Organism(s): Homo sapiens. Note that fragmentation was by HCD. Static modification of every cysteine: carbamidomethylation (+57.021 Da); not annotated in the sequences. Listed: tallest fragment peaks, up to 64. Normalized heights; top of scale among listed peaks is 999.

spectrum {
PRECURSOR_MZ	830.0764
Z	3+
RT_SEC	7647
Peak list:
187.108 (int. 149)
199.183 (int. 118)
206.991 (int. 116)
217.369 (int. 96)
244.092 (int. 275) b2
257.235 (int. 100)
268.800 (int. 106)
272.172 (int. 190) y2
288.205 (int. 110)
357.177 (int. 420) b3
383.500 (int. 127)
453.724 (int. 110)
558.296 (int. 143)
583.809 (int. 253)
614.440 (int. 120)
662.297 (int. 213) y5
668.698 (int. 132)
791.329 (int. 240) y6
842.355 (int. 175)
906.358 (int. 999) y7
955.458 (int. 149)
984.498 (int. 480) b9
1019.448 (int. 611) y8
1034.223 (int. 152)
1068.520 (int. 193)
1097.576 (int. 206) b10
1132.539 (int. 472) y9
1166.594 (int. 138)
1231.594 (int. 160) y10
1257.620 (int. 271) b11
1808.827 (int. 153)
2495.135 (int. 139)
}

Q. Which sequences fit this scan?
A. DQIIEKDAALCVLIDEM[+15.9949]NERP, confident

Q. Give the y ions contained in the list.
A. y2, y5, y6, y7, y8, y9 and y10.